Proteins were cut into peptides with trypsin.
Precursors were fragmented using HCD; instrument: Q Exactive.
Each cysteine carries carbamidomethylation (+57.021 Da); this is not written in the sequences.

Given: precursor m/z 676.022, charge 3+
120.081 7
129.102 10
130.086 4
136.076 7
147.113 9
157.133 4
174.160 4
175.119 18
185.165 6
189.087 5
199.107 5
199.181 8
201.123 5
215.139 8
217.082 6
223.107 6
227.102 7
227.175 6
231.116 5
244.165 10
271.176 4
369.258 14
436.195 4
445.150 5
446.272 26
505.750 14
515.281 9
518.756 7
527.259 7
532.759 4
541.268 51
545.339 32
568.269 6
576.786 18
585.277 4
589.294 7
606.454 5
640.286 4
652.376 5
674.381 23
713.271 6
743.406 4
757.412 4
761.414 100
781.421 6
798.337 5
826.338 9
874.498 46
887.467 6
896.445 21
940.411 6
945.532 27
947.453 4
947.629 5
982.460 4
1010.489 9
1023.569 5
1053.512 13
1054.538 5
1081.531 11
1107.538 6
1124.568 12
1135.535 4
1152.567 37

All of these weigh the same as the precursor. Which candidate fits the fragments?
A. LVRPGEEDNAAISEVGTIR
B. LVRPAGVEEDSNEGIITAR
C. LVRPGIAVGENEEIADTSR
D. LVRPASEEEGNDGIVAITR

A fits best.

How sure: 99%
Ions assigned: y1 = 175.119 | a2 = 185.165 | SE-CO internal = 189.087 | IS internal = 201.123 | TI internal = 215.139 | SE internal = 217.082 | y2-NH3 = 271.176 | b3 = 369.258 | y4 = 446.272 | b9++ = 505.750 | b10-NH3++ = 532.759 | b10++ = 541.268 | y5 = 545.339 | b11-NH3++ = 568.269 | b11++ = 576.786 | b6 = 652.376 | y6 = 674.381 | y7-H2O = 743.406 | y7 = 761.414 | b7 = 781.421 | y8 = 874.498 | b8 = 896.445 | y9 = 945.532 | b9 = 1010.489 | b10 = 1081.531 | a11 = 1124.568 | b11-NH3 = 1135.535 | b11 = 1152.567